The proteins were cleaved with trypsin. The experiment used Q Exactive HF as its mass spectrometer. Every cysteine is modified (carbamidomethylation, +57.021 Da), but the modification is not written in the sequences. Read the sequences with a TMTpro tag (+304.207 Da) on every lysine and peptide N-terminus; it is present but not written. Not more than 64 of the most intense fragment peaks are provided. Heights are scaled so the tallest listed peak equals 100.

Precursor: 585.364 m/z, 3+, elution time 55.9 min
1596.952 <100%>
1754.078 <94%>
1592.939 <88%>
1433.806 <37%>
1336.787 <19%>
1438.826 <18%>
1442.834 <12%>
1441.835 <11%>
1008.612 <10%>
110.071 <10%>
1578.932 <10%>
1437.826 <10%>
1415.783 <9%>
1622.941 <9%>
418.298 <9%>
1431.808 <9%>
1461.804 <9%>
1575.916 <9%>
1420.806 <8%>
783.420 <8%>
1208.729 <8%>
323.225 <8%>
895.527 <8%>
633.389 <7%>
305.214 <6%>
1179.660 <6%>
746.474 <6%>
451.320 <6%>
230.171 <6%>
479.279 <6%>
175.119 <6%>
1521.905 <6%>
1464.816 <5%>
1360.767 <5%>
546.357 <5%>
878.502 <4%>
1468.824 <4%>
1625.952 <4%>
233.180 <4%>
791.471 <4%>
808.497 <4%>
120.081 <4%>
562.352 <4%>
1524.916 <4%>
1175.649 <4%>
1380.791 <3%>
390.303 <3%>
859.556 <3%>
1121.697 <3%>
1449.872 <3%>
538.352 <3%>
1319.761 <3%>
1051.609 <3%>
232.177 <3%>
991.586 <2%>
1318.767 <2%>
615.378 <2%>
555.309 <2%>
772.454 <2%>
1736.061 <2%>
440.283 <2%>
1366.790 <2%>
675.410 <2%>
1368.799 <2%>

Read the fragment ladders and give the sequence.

Precursor (3+) at m/z 585.364: neutral mass 1753.070 Da.

y ions read from the C-terminal end; the starting point is water plus a proton (19.018):
y1 175.119: +156.101 = R
y ion 808.497: +633.378 = a gap (residues unknown)
y ion 895.527: +87.030 = S
y ion 1008.612: +113.085 = L/I
y ion 1121.697: +113.085 = L/I
y ion 1208.729: +87.032 = S
y ion 1336.787: +128.058 = Q
End of the y ladder to MH+: 417.29 = L/I with the terminal +304.21

b ladder, read from the N-terminal end, beginning with a proton (1.007):
b1 418.298: +417.291 = L/I with the terminal +304.21
b2 546.357: +128.059 = Q
b3 633.389: +87.032 = S
b4 746.474: +113.085 = L/I
b5 859.556: +113.082 = L/I

That gives LQSLLS<633.378>R; these steps do not settle the rest. Leu and Ile weigh the same, so both are written L.

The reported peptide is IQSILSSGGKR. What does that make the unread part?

Gap 633.378 -> SGGK(+304.21) (633.377)
Whole peptide: calculated 1753.071 Da, measured 1753.070.

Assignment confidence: confident
Interpreted peaks: 175.12: y1, 808.50: y5, 895.53: y6, 1008.61: y7, 1121.70: y8, 1208.73: y9, 1336.79: y10, 418.30: b1, 546.36: b2, 633.39: b3, 746.47: b4, 859.56: b5, 791.47: y5-NH3, 878.50: y6-NH3, 991.59: y7-NH3, 1318.77: y10-H2O, 1319.76: y10-NH3, 615.38: b3-H2O, 390.30: a1, 1754.08: precursor, 305.21: intact tag